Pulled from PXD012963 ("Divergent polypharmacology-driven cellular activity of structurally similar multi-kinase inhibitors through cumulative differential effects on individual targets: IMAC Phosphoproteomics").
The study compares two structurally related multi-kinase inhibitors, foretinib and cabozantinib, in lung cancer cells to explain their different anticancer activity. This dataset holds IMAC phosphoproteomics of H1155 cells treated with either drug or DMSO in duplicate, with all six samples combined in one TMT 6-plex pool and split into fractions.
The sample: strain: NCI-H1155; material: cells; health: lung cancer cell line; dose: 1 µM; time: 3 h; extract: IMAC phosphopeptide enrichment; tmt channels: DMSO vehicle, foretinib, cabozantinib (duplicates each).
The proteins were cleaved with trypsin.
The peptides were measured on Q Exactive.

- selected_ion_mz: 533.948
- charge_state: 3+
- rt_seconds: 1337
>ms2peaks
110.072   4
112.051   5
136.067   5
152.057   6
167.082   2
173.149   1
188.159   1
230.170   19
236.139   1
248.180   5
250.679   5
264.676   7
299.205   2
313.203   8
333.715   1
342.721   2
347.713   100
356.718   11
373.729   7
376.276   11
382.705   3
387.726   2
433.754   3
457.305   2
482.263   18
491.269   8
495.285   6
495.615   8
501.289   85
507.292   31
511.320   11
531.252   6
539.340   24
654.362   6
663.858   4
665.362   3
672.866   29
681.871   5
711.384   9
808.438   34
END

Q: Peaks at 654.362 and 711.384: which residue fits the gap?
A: They sit 57.022 apart, and that matches glycine (G) (residue mass 57.021).

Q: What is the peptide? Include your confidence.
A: (+229.16)-ARAPS(+79.97)PGDYK(+229.16), confident

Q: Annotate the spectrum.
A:
tag ion 230.170
b3^2+ 264.676
b4^2+ 313.203
b5-H3PO4^2+ 347.713
y1 376.276
b2 457.305
b8-H3PO4^2+ 482.263
precursor-H3PO4^3+ 501.289
b3-NH3 511.320
b8^2+ 531.252
y2 539.340
y3 654.362
y4 711.384
y5 808.438

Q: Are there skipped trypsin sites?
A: The count is 1, after R2.

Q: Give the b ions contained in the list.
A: b2, b3, b4 and b8.

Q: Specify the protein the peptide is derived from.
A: Protein AF-17 (MLLT6, P55198), residues 419 to 428.

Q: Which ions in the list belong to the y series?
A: y1, y2, y3, y4 and y5.